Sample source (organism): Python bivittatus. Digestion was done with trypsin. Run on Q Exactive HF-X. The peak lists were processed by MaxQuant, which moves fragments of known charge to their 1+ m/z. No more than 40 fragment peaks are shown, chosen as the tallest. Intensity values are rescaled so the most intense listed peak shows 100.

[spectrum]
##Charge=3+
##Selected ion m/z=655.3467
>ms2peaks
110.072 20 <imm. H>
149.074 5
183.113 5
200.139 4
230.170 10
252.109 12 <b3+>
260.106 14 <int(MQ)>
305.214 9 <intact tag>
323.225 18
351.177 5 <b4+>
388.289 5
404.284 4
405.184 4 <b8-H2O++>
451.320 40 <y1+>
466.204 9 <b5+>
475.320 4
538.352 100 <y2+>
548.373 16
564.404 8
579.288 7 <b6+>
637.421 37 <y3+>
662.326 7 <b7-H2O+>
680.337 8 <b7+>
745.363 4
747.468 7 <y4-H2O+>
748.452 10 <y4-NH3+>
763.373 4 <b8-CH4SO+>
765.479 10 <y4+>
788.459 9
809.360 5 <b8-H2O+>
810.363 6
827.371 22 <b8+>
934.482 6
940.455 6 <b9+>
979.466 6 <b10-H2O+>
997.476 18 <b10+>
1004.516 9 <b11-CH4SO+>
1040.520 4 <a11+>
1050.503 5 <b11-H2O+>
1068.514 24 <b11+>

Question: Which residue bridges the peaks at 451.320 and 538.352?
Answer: The gap equals 87.032 and corresponds to serine (S), which has a residue mass of 87.032.

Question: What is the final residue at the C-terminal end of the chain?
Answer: K, that is, lysine.

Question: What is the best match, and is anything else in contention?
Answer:
1. GGHVDLTM[Oxidation]LGAMQVSK[TMTpro] | secure, 99%

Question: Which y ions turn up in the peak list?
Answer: y1, y2, y3 and y4.

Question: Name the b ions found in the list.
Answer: b3, b4, b5, b6, b7, b8, b9, b10 and b11.

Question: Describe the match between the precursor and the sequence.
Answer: The calculated value is m/z 655.3470, and the resulting error is -0.5 ppm.